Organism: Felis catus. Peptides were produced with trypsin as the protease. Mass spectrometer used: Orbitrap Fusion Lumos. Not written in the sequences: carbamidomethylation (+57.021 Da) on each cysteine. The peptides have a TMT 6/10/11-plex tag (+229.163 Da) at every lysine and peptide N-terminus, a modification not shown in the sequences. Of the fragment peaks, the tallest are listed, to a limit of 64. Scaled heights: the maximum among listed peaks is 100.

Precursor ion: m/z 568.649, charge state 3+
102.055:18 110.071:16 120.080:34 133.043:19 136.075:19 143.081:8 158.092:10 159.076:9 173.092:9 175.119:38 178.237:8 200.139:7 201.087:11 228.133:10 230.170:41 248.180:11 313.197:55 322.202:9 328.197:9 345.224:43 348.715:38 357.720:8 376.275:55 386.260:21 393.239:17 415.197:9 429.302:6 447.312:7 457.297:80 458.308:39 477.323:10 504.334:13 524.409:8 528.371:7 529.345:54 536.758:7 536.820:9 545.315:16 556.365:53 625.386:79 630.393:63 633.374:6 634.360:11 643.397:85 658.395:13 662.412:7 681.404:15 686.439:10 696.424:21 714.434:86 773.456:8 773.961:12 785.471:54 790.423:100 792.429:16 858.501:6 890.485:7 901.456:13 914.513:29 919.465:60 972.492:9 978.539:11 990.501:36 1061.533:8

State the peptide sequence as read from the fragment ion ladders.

Since the precursor at m/z 568.649 has charge 3+, its neutral mass is 1702.925 Da.

The y ladder begins at 19.018 (water plus a proton) and is read from the C-terminus:
y1 175.119: +156.101 = R
y3 345.224: +170.105 = a gap that could be A + V, or G + L/I
y4 458.308: +113.084 = L/I
y5 529.345: +71.037 = A
y6 630.393: +101.048 = T
y7 790.423: +160.030 = C(+57.02)
y8 919.465: +129.042 = E
y9 990.501: +71.036 = A
y10 1061.533: +71.032 = A
The whole peptide (MH+) lies 642.40 above the last y ion, matching a gap, left open

Stepping through the b ions from the N-terminus, beginning from a proton (1.007):
b(n) 386.260: +385.253 = a gap that could be R, or G + V, after taking off the terminal +229.16
b(n) 457.297: +71.037 = A
b(n) 556.365: +99.068 = V
b(n) 643.397: +87.032 = S
b(n) 714.434: +71.037 = A
b(n) 785.471: +71.037 = A
b(n) 914.513: +129.042 = E

Partial sequence: {385.253}AVSAAECTAL{170.105}R. Leu and Ile weigh the same, so both are written L.

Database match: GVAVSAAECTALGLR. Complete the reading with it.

[TMT6plex]-GV accounts for the 385.253 gap (calc. 385.253).
GL accounts for the 170.105 gap (calc. 170.106).
The whole peptide comes to 1702.924 Da, against 1702.925 measured.

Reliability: confident, 99%
Interpreted peaks: 102.055 imm. E, 133.043 imm. C(cam), 143.081 int(AA), 158.092 y1-NH3, 159.076 int(SA), 173.092 int(TA), 175.119 y1, 201.087 int(AE), 230.170 cleaved tag, 328.197 y3-NH3, 345.224 y3, 386.260 b2, 429.302 a3, 457.297 b3, 458.308 y4, 528.371 a4, 529.345 y5, 556.365 b4, 625.386 b5-H2O, 630.393 y6, 643.397 b5, 686.439 a6, 696.424 b6-H2O, 714.434 b6, 785.471 b7, 790.423 y7, 901.456 y8-H2O, 914.513 b8, 919.465 y8, 972.492 y9-H2O, 990.501 y9, 1061.533 y10